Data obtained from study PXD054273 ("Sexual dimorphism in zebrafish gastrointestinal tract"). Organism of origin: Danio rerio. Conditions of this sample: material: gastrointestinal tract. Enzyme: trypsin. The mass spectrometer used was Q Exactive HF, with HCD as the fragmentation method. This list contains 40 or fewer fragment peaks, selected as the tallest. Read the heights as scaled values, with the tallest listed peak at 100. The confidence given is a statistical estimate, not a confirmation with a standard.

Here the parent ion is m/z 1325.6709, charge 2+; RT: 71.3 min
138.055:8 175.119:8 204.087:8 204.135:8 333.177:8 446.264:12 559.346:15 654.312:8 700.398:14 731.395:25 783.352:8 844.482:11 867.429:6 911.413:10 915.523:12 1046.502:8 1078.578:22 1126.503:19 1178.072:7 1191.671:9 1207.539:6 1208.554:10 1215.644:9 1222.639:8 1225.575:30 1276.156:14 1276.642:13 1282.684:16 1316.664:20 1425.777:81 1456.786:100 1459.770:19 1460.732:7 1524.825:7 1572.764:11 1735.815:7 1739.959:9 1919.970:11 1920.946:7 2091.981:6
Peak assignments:
y2 +GK 204.135
y3 +E 333.177
y4 +L 446.264
y5 +I 559.346
y7 +GD 731.395
y8 +I 844.482
y9 +A 915.523
y10 +Y 1078.578
y11 +I 1191.671
y13 +PH 1425.777
y14 +V 1524.825
y16 +TN 1739.959
y21^2+ 1178.072
y23^2+ +PV 1276.156
b6 654.312
b7 +E 783.352
b8 +Q 911.413
b10 +TN 1126.503
b11 +V 1225.575
b14 +PHI 1572.764
b15 +Y 1735.815
b17 +AI 1919.970
b19 +GD 2091.981
b19^2+ 1046.502
b11-NH3 1208.554
precursor-H2O^2+ 1316.664
Ranking:
* VPVNDEEQTNVPHIYAIGDILEGK (0.99)
Modified residues: none; Chemical formula: C117H184N30O40; Theoretical neutral mass: 2649.3286 Da; Error: -0.5 ppm; Intensity explained: 63%; From protein: thioredoxin-disulfide reductase (NADPH) (txnrd3, A0A8M1PCD1); Observed mass: 2649.327 Da